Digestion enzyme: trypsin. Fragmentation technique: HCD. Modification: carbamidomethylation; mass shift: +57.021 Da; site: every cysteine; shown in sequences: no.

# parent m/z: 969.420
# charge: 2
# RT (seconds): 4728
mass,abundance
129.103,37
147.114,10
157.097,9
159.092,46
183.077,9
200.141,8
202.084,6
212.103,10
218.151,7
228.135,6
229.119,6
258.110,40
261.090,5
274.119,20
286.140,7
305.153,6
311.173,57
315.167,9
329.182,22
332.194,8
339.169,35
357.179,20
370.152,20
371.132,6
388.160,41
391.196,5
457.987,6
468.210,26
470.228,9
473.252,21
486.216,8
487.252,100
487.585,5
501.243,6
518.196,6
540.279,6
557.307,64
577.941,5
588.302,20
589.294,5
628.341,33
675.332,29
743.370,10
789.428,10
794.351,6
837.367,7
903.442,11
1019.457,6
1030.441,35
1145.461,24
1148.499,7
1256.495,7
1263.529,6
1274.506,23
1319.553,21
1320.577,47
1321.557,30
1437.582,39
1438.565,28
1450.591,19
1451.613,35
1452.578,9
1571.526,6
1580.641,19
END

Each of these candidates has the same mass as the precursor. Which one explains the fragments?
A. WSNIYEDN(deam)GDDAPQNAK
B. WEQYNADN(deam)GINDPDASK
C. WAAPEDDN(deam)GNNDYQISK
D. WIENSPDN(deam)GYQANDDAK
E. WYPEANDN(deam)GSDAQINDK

A. Matching the b and y ions to the spectrum gives 13 for A, 1 for B, 1 for C, 2 for D and 1 for E.

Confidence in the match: 90%
Interpreted peaks:
147.114,y1+
218.151,y2+
332.194,y3+
557.307,y5+
628.341,y6+
743.370,y7+
1030.441,y10+
1145.461,y11+
1274.506,y12+
1437.582,y13+
274.119,b2+
388.160,b3+
501.243,b4+
129.103,y1-H2O+
200.141,y2-H2O+
315.167,y3-NH3+
540.279,y5-NH3+
1256.495,y12-H2O+
370.152,b3-H2O+
371.132,b3-NH3+
473.252,a4+
391.196,int NIY
159.092,immonium W